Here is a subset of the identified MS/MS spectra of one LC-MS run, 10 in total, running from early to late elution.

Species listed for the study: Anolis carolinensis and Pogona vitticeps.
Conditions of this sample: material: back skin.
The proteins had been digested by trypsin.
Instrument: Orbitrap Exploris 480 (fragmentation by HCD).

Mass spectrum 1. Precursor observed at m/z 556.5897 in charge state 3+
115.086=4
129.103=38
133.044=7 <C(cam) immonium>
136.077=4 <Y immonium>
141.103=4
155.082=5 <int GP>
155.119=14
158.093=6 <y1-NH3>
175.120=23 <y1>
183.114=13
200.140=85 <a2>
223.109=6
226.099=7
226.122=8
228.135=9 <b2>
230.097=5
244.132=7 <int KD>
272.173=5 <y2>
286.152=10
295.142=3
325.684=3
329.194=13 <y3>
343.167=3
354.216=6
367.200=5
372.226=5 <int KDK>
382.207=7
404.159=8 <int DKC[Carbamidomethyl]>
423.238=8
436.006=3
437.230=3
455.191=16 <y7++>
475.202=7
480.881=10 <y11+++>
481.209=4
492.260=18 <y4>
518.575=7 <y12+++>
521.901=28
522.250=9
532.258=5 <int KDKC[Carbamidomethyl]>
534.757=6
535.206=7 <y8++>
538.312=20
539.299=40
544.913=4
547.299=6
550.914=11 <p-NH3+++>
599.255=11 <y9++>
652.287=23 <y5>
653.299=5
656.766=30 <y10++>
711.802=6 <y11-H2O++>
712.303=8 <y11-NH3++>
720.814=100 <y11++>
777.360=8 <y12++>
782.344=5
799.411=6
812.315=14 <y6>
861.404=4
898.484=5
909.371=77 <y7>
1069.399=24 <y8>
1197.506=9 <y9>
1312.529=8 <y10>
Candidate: NIKDKC[Carbamidomethyl]PC[Carbamidomethyl]C[Carbamidomethyl]YGPR
Certainty: 99%
Error: +5.7 ppm
Neutral mass: 1666.747 Da
Stretches of unproven order: none

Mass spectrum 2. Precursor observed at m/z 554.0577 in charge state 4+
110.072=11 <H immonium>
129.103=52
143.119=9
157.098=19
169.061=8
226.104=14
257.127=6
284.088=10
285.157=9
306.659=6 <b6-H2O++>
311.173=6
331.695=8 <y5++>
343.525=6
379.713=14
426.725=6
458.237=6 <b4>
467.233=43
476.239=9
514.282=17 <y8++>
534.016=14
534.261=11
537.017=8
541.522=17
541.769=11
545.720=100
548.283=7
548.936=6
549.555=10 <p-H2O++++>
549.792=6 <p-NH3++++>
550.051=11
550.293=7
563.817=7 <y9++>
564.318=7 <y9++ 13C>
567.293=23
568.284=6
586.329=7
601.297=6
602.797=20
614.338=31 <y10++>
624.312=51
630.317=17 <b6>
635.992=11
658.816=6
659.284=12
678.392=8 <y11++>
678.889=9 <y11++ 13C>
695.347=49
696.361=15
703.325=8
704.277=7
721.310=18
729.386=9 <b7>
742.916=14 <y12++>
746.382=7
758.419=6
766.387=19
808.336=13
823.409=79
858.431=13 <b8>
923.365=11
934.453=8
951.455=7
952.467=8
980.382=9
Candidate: RTAETAVEKTVHVEHPRPR
Certainty: 90%
Error: +8.7 ppm
Organism: Pogona vitticeps
Neutral mass: 2212.202 Da
Stretches of unproven order: R1-E4, T5-A6, H12-E14, H15-R19

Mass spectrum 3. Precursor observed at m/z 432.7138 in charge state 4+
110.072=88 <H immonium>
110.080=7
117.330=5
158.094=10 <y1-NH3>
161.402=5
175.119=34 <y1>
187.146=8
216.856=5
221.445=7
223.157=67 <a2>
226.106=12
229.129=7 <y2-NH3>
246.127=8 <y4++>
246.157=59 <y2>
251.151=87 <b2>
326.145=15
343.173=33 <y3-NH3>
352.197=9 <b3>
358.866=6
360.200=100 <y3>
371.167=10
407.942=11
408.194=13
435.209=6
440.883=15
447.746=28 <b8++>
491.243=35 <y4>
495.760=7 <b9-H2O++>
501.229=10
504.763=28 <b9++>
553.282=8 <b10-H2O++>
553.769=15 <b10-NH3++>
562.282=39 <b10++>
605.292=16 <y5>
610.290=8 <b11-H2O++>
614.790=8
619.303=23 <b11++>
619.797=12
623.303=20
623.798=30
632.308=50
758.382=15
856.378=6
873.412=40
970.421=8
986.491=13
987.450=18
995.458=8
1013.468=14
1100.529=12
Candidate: HLTLARSDNDNMNAR
Certainty: 99%
Error: +5.3 ppm
Organism: Pogona vitticeps
Neutral mass: 1726.826 Da
Stretches of unproven order: H1-L2, L4-D8

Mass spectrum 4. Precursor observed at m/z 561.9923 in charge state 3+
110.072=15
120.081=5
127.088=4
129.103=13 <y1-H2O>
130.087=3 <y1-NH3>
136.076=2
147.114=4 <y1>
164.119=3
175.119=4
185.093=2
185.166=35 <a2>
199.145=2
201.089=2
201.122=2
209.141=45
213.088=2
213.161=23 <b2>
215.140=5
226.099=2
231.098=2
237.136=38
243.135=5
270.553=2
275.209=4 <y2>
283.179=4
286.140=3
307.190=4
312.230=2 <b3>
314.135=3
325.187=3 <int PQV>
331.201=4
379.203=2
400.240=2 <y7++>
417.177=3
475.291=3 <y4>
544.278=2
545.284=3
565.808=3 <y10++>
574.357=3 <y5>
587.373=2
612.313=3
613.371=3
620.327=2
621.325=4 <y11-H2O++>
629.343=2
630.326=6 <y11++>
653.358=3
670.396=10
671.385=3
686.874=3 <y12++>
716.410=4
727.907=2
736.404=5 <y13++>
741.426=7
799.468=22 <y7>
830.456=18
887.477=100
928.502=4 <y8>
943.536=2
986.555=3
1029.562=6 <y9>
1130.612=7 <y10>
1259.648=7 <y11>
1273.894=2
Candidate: IVVLETTEPQVAEKK
Certainty: 99%
Error: +5.7 ppm
Organism: Pogona vitticeps
Neutral mass: 1682.955 Da
Stretches of unproven order: I1-V2, P9-Q10, A12-E13

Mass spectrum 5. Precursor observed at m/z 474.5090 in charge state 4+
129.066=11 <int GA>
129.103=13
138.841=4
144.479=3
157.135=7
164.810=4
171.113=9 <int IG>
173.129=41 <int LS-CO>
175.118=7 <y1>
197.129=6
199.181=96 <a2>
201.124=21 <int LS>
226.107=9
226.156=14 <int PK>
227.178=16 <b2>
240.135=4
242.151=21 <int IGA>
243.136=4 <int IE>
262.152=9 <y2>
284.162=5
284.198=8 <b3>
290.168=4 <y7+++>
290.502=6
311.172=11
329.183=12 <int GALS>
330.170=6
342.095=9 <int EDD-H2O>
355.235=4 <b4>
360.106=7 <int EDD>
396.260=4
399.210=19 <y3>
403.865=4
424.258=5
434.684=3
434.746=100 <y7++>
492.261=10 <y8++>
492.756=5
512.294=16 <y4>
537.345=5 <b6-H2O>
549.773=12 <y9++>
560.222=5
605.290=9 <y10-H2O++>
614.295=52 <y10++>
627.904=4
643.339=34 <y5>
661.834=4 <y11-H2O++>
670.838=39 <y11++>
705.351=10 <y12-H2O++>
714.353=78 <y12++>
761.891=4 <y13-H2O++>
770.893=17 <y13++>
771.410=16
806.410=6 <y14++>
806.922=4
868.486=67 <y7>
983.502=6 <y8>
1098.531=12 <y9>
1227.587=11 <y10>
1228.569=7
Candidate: LIGALSIEDDPKMLHSR
Certainty: 99%
Error: +4.6 ppm
Organism: Pogona vitticeps
Neutral mass: 1894.007 Da
Stretches of unproven order: P11-K12

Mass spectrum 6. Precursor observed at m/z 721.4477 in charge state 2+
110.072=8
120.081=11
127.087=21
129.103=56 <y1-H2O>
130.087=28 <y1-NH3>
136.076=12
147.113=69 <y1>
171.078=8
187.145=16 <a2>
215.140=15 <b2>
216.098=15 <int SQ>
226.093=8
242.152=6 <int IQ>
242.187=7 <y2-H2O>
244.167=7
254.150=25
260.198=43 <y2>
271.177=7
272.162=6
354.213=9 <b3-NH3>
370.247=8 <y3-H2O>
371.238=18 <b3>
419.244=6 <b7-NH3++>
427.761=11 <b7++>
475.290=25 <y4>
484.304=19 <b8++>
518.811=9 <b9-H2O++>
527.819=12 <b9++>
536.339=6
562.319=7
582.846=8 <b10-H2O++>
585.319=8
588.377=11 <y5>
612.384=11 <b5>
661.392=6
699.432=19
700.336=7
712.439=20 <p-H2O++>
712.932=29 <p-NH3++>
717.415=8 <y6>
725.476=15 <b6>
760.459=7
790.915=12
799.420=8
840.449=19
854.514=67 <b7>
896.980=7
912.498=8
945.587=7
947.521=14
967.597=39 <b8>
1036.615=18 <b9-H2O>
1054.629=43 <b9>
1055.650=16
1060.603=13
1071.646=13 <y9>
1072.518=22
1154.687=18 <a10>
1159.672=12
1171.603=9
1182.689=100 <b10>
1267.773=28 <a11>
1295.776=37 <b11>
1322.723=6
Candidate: TLRIQLELSQIK
Certainty: 99%
Error: +10.0 ppm
Neutral mass: 1440.881 Da
Stretches of unproven order: T1-L2, I4-Q5

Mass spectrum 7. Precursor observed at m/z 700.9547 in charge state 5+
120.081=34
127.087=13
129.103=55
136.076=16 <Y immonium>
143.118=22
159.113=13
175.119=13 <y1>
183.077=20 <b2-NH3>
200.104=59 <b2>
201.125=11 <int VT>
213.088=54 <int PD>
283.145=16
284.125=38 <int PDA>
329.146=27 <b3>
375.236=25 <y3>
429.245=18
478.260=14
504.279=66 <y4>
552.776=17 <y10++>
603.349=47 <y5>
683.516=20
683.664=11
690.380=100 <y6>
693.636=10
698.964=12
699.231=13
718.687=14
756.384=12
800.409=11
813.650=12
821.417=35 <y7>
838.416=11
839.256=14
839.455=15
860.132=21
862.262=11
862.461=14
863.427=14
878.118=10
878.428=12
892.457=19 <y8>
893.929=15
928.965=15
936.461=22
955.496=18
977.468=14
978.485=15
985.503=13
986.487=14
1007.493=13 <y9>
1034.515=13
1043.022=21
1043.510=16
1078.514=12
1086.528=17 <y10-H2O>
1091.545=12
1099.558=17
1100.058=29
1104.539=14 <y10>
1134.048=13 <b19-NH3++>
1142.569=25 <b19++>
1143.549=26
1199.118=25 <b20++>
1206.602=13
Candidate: AQEVVTDTNYRQHLHNYTLLPDAMSVELSR
Certainty: 90%
Error: +6.2 ppm
Organism: Pogona vitticeps
Neutral mass: 3499.737 Da
Stretches of unproven order: A1-Q2, V4-L19, L28-S29

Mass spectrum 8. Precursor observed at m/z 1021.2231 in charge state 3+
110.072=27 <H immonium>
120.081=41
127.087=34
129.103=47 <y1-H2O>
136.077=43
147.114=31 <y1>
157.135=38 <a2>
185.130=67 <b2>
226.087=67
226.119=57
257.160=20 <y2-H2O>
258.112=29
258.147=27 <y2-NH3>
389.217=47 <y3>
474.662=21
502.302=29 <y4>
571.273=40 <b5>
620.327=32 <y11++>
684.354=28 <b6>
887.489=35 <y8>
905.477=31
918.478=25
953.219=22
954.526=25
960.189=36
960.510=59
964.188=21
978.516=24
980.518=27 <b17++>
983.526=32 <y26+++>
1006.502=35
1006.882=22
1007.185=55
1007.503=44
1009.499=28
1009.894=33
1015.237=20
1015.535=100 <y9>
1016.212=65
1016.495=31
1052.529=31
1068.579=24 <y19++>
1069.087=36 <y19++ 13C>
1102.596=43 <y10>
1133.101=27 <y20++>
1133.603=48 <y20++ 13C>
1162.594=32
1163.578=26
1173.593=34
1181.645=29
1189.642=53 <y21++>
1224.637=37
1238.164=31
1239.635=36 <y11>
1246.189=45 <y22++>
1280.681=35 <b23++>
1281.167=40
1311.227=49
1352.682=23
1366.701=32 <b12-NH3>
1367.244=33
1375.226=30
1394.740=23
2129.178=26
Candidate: LAEQELLEATERVNLLHSQNTGLINQK
Certainty: 90%
Error: +8.8 ppm
Neutral mass: 3060.647 Da
Stretches of unproven order: E3-E5, A9-L16, N20-L23, N25-Q26

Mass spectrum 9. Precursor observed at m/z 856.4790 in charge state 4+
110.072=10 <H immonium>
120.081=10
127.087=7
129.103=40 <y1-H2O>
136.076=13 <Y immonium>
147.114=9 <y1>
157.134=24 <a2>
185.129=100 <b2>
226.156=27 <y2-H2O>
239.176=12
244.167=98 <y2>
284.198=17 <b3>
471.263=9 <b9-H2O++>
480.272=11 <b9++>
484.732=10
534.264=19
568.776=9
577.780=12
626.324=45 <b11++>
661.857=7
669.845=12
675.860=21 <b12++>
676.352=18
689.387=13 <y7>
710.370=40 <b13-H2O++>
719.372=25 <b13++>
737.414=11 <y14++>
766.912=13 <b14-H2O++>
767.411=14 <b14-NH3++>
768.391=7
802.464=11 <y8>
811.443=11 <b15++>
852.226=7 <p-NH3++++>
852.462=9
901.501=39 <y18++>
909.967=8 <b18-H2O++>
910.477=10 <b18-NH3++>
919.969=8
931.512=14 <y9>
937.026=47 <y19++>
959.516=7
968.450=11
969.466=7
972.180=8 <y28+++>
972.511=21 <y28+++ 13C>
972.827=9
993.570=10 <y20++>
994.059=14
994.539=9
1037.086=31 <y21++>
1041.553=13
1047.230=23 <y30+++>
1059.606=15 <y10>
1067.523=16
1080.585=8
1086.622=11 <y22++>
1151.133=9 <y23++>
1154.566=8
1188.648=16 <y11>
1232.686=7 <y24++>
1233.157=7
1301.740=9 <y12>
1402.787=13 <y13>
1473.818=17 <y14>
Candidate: IAVPKPDHTYEVSIAGSAIATLEKELSATSVPK
Certainty: 90%
Error: +15.3 ppm
Organism: Pogona vitticeps
Neutral mass: 3421.887 Da
Stretches of unproven order: I1-A2, P4-K5, P6-T9, G16-I19, S27-V31

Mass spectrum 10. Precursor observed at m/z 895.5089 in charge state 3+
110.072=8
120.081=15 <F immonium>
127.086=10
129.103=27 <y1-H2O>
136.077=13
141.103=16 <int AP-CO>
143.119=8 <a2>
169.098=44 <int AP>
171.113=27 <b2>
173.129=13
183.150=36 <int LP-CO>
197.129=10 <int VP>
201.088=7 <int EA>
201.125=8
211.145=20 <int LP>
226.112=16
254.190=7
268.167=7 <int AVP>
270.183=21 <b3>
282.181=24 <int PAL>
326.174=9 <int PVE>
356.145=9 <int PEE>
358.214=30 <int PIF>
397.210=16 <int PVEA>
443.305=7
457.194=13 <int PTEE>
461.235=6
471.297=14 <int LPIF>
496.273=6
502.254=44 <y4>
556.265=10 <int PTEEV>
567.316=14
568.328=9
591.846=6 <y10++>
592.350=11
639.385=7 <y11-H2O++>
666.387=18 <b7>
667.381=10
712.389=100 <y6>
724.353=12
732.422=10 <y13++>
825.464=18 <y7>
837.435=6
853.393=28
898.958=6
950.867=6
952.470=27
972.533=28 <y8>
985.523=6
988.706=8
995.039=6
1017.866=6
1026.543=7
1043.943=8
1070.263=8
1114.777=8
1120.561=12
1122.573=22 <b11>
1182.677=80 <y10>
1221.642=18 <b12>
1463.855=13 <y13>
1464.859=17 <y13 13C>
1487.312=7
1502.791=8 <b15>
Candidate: VAVPVEAPTEEVPALPIFIPLPEEK
Certainty: 90%
Error: +12.1 ppm
Organism: Pogona vitticeps
Neutral mass: 2683.505 Da
Stretches of unproven order: V1-A2, P4-A7, P8-E11, P13-L15, P16-I17, P20-L21, P22-K25